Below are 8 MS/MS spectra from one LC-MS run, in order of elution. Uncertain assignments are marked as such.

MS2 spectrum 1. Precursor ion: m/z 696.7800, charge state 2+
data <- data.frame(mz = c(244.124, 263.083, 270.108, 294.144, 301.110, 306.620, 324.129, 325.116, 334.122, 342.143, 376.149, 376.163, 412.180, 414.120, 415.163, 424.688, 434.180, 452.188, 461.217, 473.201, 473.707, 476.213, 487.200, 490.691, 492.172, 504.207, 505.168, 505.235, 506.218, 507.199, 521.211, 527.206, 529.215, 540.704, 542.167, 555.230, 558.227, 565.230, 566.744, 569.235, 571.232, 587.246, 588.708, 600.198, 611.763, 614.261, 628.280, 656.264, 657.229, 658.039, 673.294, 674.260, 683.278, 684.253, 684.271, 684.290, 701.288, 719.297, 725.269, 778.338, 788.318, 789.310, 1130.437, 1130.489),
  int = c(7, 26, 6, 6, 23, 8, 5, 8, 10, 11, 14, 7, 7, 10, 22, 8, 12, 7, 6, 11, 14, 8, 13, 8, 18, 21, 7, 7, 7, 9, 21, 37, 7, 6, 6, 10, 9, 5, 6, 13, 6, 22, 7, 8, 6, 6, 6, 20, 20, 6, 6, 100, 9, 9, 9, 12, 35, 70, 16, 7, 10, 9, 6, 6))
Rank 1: EVM(ox)GATNPENADE [0.99]
PTMs: oxidation on M3
Mass error: -4.0 ppm
Matched intensity: 53%
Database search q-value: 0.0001
Marked peaks: 263.083 = y2 | 301.110 = NAD internal | 334.122 = y3 | 376.149 = b3 | 412.180 = PENA internal | 415.163 = b4-H2O | 476.213 = a5 | 504.207 = b5 | 527.206 = PENAD internal | 587.246 = b6-H2O | 656.264 = y6-H2O | 657.229 = y6-NH3 | 674.260 = y6 | 701.288 = b7-H2O | 719.297 = b7 | 788.318 = y7 | 1130.489 = b11

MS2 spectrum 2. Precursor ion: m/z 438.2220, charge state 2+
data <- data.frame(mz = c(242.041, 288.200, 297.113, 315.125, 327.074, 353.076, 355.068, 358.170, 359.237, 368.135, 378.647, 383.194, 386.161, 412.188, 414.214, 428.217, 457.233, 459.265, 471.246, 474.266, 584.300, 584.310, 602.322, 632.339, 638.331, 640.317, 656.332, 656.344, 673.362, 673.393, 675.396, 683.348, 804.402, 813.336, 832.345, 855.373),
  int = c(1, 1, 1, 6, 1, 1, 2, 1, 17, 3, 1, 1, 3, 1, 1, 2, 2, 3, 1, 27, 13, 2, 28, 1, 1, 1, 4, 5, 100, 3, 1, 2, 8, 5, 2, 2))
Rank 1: AMAQDALR [0.99]
PTMs: none
Mass error: -4.2 ppm
Matched intensity: 74%
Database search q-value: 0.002
Marked peaks: 288.200 = y2 | 359.237 = y3 | 457.233 = y4-NH3 | 474.266 = y4 | 584.310 = y5-H2O | 602.322 = y5 | 656.332 = y6-NH3 | 673.362 = y6 | 804.402 = y7

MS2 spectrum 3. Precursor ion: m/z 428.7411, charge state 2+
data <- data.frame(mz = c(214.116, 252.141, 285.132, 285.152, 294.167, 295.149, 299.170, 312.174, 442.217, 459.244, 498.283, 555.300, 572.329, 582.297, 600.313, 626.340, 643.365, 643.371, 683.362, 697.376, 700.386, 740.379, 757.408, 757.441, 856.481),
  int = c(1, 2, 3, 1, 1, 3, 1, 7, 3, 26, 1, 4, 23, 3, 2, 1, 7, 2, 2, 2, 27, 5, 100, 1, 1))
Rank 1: VGGALFHR [0.99]
PTMs: none
Mass error: -4.5 ppm
Matched intensity: 94%
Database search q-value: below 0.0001
Marked peaks: 214.116 = b3 | 285.132 = FH internal | 285.152 = b4 | 294.167 = y2-H2O | 295.149 = y2-NH3 | 299.170 = GGAL internal | 312.174 = y2 | 442.217 = y3-NH3 | 459.244 = y3 | 555.300 = y4-NH3 | 572.329 = y4 | 626.340 = y5-NH3 | 643.365 = y5 | 683.362 = y6-NH3 | 700.386 = y6 | 740.379 = y7-NH3 | 757.408 = y7 | 856.481 = parent

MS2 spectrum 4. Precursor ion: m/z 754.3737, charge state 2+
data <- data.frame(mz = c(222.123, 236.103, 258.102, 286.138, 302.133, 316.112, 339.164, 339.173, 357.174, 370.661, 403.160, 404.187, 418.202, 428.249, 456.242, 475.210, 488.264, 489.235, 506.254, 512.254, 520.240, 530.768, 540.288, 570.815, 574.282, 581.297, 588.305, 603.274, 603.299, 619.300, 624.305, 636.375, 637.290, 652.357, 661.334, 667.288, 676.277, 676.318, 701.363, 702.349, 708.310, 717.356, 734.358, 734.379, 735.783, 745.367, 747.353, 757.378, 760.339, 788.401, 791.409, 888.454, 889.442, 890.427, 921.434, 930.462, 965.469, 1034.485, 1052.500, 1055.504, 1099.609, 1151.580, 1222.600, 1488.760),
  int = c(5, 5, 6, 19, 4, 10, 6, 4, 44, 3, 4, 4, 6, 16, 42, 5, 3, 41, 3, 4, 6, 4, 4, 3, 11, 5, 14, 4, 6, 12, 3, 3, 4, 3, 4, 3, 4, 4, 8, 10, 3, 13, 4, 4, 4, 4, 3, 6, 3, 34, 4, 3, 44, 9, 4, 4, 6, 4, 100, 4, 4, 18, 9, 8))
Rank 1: ADVAVYTAQ(deam)VAQDR [0.99]
PTMs: deamidation on Q9
Mass error: +0.9 ppm
Matched intensity: 70%
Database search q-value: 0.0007
Marked peaks: 286.138 = b3 | 302.133 = TAQ(deam) internal | 339.164 = b4-H2O | 357.174 = b4 | 418.202 = y3 | 428.249 = a5 | 456.242 = b5 | 489.235 = y4 | 588.305 = y5 | 603.299 = y11-NH3++ | 619.300 = b6 | 661.334 = y12++ | 702.349 = b7-H2O | 717.356 = y6 | 745.367 = parent-H2O++ | 788.401 = y7 | 791.409 = b8 | 889.442 = y8 | 1034.485 = y9-H2O | 1052.500 = y9 | 1151.580 = y10 | 1222.600 = y11

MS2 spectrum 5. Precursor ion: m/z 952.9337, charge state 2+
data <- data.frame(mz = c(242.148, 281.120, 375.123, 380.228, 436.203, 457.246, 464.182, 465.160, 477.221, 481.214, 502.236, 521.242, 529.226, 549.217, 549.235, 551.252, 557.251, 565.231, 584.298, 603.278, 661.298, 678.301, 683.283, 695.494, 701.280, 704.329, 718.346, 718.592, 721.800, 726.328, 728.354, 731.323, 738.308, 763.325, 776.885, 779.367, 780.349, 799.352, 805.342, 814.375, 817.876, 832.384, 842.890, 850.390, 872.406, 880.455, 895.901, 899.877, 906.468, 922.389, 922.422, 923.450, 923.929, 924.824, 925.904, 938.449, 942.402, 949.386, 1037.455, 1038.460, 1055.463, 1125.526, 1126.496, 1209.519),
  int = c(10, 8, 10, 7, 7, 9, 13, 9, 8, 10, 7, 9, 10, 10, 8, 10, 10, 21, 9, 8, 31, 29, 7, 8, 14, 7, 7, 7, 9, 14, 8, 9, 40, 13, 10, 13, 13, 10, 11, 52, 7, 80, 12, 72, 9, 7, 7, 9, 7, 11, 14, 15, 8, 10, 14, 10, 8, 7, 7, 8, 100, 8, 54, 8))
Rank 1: SASAM(ox)TLTAPGPNDEQLGE [0.75]
Marked peaks: 242.148 = QL internal | 464.182 = b5 | 557.251 = y5-H2O | 565.231 = b6 | 678.301 = b7 | 779.367 = b8 | 832.384 = b9-H2O | 850.390 = b9 | 1037.455 = y10-H2O | 1038.460 = y10-H2O iso1 | 1055.463 = y10 | 1126.496 = y11 | 1209.519 = y12-H2O

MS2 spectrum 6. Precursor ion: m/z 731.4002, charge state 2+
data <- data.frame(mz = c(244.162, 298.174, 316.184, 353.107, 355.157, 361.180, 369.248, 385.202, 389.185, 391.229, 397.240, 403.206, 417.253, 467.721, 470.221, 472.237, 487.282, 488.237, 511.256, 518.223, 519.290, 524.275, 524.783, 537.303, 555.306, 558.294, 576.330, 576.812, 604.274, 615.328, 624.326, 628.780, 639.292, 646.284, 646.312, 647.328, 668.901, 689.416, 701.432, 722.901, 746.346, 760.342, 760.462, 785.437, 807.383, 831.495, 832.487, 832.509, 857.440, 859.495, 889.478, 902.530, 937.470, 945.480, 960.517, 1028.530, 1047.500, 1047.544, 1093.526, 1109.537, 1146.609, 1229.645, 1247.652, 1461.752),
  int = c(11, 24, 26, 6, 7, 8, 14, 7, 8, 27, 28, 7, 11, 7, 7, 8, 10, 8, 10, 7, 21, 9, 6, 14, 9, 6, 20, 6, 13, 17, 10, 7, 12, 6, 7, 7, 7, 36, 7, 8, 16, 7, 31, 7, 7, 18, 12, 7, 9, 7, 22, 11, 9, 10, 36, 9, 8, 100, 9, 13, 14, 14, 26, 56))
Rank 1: TITVSAQ(deam)QLQFPK [0.65] / TITVSAQQ(deam)LQFPK [0.30]
Marked peaks, taking the likeliest candidate: 244.162 = y2 | 298.174 = b3-H2O | 316.184 = b3 | 391.229 = y3 | 397.240 = b4-H2O | 472.237 = y8-NH3++ | 519.290 = y4 | 524.275 = y9++ | 555.306 = b6-H2O | 615.328 = y11-H2O++ | 624.326 = y11++ | 889.478 = y7 | 960.517 = y8 | 1047.544 = y9 | 1146.609 = y10 | 1229.645 = y11-H2O | 1247.652 = y11

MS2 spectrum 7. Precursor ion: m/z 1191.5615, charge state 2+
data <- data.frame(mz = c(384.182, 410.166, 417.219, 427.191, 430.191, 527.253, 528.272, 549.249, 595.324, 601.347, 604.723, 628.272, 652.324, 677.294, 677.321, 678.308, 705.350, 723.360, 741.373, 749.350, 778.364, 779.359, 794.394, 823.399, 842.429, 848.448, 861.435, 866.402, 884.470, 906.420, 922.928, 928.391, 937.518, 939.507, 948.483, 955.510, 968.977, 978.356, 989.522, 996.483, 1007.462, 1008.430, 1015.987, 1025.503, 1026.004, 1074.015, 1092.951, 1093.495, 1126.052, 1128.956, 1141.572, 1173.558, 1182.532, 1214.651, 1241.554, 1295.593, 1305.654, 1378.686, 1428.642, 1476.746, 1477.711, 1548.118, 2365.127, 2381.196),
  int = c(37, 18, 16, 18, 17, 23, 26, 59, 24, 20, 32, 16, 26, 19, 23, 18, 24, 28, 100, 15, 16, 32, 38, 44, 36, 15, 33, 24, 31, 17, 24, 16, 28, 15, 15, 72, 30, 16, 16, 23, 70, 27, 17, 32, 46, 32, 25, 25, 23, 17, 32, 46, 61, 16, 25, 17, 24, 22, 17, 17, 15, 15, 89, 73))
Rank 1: APDAATTLTLDAYATQTQTGGLSD [0.90]
PTMs: none
Mass error: -6.3 ppm
Matched intensity: 31%
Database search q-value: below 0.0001
Marked peaks: 430.191 = y5-H2O | 527.253 = b6 | 549.249 = y6 | 677.321 = y7 | 723.360 = b8-H2O | 741.373 = b8 | 778.364 = y8 | 842.429 = b9 | 906.420 = y9 | 937.518 = b10-H2O | 955.510 = b10 | 1007.462 = y10 | 1141.572 = b12 | 1241.554 = y12 | 1295.593 = y13-NH3 | 1476.746 = b15

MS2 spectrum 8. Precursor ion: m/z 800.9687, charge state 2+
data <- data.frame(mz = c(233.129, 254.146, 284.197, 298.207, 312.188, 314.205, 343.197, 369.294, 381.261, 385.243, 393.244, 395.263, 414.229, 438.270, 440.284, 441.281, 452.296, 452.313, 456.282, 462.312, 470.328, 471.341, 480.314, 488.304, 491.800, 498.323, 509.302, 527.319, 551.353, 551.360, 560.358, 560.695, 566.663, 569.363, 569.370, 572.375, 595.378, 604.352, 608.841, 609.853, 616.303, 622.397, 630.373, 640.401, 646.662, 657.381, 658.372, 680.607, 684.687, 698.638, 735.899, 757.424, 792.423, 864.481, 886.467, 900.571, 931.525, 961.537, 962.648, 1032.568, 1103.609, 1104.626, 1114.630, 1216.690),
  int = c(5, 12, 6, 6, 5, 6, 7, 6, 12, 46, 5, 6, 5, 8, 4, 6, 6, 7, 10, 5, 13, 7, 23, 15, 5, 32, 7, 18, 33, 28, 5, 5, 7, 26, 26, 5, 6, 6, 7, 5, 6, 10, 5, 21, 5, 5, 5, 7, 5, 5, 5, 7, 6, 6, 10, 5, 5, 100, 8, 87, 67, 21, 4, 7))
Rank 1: TVLAIAAPYAAAVLEK [0.99]
PTMs: none
Mass error: -0.5 ppm
Matched intensity: 57%
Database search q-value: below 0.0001
Marked peaks: 284.197 = VLA internal | 314.205 = b3 | 385.243 = b4 | 480.314 = b5-H2O | 488.304 = y4 | 498.323 = b5 | 551.353 = b6-H2O | 569.363 = b6 | 608.841 = y12++ | 622.397 = b7-H2O | 630.373 = y6 | 640.401 = b7 | 864.481 = y8 | 961.537 = y9 | 1032.568 = y10 | 1103.609 = y11 | 1216.690 = y12

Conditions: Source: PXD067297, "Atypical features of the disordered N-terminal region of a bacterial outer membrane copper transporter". Organism of origin: Caulobacter vibrioides NA1000. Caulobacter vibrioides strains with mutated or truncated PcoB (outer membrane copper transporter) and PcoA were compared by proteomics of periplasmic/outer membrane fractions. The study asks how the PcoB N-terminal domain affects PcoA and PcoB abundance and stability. Experimental condition: strain: NA1000; medium: PYE. The digesting enzyme was trypsin. Measurements were performed with timsTOF Pro as the instrument.